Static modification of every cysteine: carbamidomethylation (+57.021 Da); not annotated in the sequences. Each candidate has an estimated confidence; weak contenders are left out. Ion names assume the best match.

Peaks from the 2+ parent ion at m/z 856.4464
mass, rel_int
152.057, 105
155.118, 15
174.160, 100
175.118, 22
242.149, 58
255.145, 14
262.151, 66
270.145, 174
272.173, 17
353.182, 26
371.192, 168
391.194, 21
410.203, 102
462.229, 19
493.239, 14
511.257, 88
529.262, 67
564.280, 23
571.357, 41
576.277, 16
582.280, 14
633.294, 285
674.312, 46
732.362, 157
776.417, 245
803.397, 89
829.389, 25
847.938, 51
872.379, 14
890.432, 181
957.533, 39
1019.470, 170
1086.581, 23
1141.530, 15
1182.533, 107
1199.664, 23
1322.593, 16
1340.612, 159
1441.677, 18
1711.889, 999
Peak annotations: 1711.889 (precursor) | 847.938 (precursor-NH3++) | 571.357 (y5) | 957.533 (y9) | 1199.664 (y11) | 1086.581 (y10) | 175.118 (y1) | 272.173 (y2) | 1141.530 (b11) | 155.118 (b1) | 255.145 (y2-NH3)
First choice: [+26.0157]-KGDGEIEGLTDSVLPR
Certainty: 0.35
Next best: another sequence or form (0.65)
Precursor neutral mass: 1710.878 Da

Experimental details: The sample material stems from Caenorhabditis elegans. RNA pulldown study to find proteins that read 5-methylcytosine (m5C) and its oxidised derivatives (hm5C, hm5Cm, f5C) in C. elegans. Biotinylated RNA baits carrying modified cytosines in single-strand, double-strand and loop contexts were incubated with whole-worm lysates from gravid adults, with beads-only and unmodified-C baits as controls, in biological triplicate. Sample conditions: material: whole worm lysate, RNA bait pulldown; time: gravid adult; medium: NGM plates with E. coli HB101. Protease: trypsin. Spectrometer: Q Exactive. Fragments with a clear isotope pattern were recalculated as singly charged ions.